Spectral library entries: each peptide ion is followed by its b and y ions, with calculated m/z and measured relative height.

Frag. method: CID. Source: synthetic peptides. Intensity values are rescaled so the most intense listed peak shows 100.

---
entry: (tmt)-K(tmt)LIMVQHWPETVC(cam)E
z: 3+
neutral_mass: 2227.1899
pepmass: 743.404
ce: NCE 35
mz_values: [294.22, 308.09, 350.76, 407.16, 472.82, 508.21, 522.36, 529.22, 586.39, 587.43, 593.25, 637.25, 642.79, 654.91, 700.51, 708.31, 747.95, 764.85, 796.48, 813.60, 821.39, 861.00, 911.53, 920.38, 944.64, 961.06, 1041.08, 1043.71, 1057.44, 1171.76, 1185.50, 1284.57, 1308.82]
intensity_values: [3, 15, 4, 8, 11, 4, 12, 1, 39, 17, 10, 6, 15, 100, 19, 14, 36, 1, 4, 3, 2, 23, 14, 11, 3, 42, 4, 4, 1, 8, 1, 2, 2]
ion: ["b1^2", "y2", "b2^2", "y3", "b4^2", "y4", "b5^2", "y8^2", "b6^2", "b1", "y9^2", "y5", "y10^2", "b7^2", "b2", "y11^2", "b8^2", "y12^2", "b9^2", "b3", "y13^2", "b10^2", "b11^2", "y7", "b4", "b12^2", "b13^2", "b5", "y8", "b6", "y9", "y10", "b7"]

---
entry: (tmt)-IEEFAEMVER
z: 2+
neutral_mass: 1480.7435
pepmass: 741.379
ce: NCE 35
mz_values: [304.16, 332.16, 343.25, 403.23, 441.21, 472.30, 505.73, 534.27, 601.34, 663.31, 734.35, 748.41, 819.45, 881.42, 948.49, 1010.46, 1079.53, 1139.50, 1178.60, 1307.64]
intensity_values: [2, 1, 22, 3, 2, 33, 22, 51, 42, 11, 9, 23, 32, 54, 100, 40, 45, 57, 29, 44]
ion: ["y2", "y5^2", "b1", "y3", "y7^2", "b2", "y8^2", "y4", "b3", "y5", "y6", "b4", "b5", "y7", "b6", "y8", "b7", "y9", "b8", "b9"]

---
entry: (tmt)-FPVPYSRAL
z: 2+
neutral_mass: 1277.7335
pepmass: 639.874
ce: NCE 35
mz_values: [377.24, 474.29, 538.81, 573.36, 574.33, 706.39, 805.46, 833.48, 902.51, 920.51]
intensity_values: [31, 2, 20, 22, 6, 14, 3, 5, 100, 2]
ion: ["b1", "b2", "b7^2", "b3", "b8^2", "y6", "y7", "b5", "y8", "b6"]

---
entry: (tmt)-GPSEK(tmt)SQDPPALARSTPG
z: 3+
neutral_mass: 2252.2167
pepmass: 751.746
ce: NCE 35
mz_values: [479.29, 483.77, 586.84, 600.32, 644.35, 827.46, 869.48, 966.54, 984.02, 1287.69]
intensity_values: [1, 1, 4, 3, 83, 1, 1, 100, 1, 1]
ion: ["b5^2", "y10^2", "b7^2", "b4", "b8^2", "y14^2", "y9", "y10", "y17^2", "b8"]

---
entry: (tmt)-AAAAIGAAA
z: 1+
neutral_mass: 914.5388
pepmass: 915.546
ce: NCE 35
mz_values: [301.21, 372.24, 443.28, 514.32, 627.40, 684.42, 755.46, 826.50]
intensity_values: [6, 15, 33, 78, 78, 54, 96, 100]
ion: ["b1", "b2", "b3", "b4", "b5", "b6", "b7", "b8"]

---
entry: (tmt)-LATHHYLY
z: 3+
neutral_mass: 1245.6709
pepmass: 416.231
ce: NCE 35
mz_values: [182.08, 295.17, 395.23, 476.76, 533.31, 652.40]
intensity_values: [26, 3, 9, 46, 100, 2]
ion: ["y1", "y2", "b5^2", "b6^2", "b7^2", "b4"]

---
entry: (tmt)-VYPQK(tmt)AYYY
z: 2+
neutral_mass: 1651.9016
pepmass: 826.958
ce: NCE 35
mz_values: [329.24, 492.30, 537.84, 573.36, 581.31, 589.35, 654.89, 662.84, 717.41, 736.42, 936.50, 1064.56, 1074.67, 1145.71, 1161.61, 1308.77, 1324.68]
intensity_values: [25, 33, 13, 28, 2, 1, 100, 5, 5, 96, 6, 2, 2, 2, 53, 2, 29]
ion: ["b1", "b2", "b5^2", "b6^2", "y7^2", "b3", "b7^2", "y8^2", "b4", "b8^2", "y5", "y6", "b5", "b6", "y7", "b7", "y8"]

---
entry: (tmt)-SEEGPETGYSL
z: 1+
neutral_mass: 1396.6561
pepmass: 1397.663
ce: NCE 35
mz_values: [446.24, 575.29, 632.31, 729.36, 766.36, 823.38, 858.40, 952.43, 959.45, 1016.47, 1081.47, 1179.54, 1266.57]
intensity_values: [14, 48, 27, 6, 5, 5, 67, 3, 41, 47, 3, 100, 55]
ion: ["b2", "b3", "b4", "b5", "y7", "y8", "b6", "y9", "b7", "b8", "y10", "b9", "b10"]

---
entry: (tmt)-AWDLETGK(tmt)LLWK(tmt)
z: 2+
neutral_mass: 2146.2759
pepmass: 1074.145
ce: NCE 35
mz_values: [301.21, 376.28, 487.29, 562.36, 601.90, 602.31, 652.43, 675.44, 680.39, 715.40, 716.95, 736.93, 773.49, 788.52, 793.47, 831.01, 844.44, 886.51, 924.05, 945.49, 1002.51, 1145.78, 1202.80, 1303.85, 1359.77, 1432.89, 1472.85, 1545.98, 1585.94, 1661.00, 1772.01, 1847.08]
intensity_values: [2, 59, 11, 48, 10, 100, 20, 31, 4, 24, 19, 12, 63, 32, 34, 76, 64, 31, 49, 25, 20, 5, 34, 43, 37, 24, 25, 75, 46, 27, 37, 5]
ion: ["b1", "y1", "b2", "y2", "y6^2", "b3", "y7^2", "y3", "b8^2", "b4", "y8^2", "b9^2", "y9^2", "y4", "b10^2", "y10^2", "b5", "b11^2", "y11^2", "b6", "b7", "y5", "y6", "y7", "b8", "y8", "b9", "y9", "b10", "y10", "b11", "y11"]

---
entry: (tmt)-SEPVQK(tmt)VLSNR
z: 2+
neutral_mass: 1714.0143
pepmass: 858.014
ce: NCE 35
mz_values: [317.20, 376.19, 446.24, 489.28, 543.30, 564.34, 613.88, 635.40, 642.37, 670.42, 699.92, 770.42, 770.96, 1073.66, 1127.68, 1226.75, 1269.78, 1339.83]
intensity_values: [1, 10, 10, 3, 3, 12, 42, 1, 4, 100, 1, 3, 1, 3, 3, 9, 6, 30]
ion: ["b1", "y3", "b2", "y4", "b3", "b6^2", "b7^2", "y9^2", "b4", "b8^2", "y10^2", "b5", "b10^2", "y7", "b6", "b7", "y9", "b8"]